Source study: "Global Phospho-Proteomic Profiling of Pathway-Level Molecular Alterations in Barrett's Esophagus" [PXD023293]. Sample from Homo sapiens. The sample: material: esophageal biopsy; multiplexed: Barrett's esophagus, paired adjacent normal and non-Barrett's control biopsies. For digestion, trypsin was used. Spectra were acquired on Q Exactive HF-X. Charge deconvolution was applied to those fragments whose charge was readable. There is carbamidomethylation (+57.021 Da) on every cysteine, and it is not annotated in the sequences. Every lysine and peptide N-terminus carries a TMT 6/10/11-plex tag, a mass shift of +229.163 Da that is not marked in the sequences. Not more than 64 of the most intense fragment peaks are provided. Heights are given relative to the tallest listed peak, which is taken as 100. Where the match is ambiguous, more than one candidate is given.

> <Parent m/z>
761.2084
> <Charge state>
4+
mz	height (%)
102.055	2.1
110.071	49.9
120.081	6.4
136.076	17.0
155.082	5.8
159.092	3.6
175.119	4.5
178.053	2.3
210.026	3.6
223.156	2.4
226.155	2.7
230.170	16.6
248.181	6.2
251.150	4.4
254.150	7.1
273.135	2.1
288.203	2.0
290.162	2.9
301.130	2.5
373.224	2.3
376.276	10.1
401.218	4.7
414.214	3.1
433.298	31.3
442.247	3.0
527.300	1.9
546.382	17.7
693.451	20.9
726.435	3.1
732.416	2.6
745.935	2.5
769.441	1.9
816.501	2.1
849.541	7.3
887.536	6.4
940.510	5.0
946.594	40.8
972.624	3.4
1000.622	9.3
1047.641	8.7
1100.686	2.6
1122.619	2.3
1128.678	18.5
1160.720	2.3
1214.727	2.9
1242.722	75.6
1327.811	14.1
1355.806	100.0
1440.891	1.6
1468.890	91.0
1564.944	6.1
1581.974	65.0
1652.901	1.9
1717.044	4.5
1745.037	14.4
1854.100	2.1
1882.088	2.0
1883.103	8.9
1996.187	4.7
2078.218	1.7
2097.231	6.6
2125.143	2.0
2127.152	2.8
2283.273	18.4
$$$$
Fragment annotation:
376.276,y1
433.298,y2
546.382,y3
693.451,y4
849.541,y6
946.594,y7
1047.641,y8
1160.720,y9
816.501,b3
887.536,b4
1000.622,b5
1128.678,b6
1242.722,b7
1355.806,b8
1468.890,b9
1581.974,b10
1745.037,b11
1882.088,b12
726.435,b9-17^2+
1564.944,b10-17
2078.218,b14-18
972.624,a5
1100.686,a6
1214.727,a7
1327.811,a8
1440.891,a9
1717.044,a11
1854.100,a12
155.082,int(PG)
223.156,int(HL-28)
251.150,int(HL)
254.150,int(PGV)
273.135,int(YH-28)
301.130,int(YH)
401.218,int(PGVF)
414.214,int(LYH)
527.300,int(ILYH)
110.071,imm H
120.081,imm F
136.076,imm Y
230.170,cleaved tag
Candidates: {"DKNALQNIILYHLTPGVFIGK": "confident"}
Modified residues: only the fixed ones; Elemental formula: C134[13C]12H236N31[15N]3O35; Theoretical neutral mass: 3040.8046 Da; Precursor mass error: -0.0 ppm; Explained intensity: 88%; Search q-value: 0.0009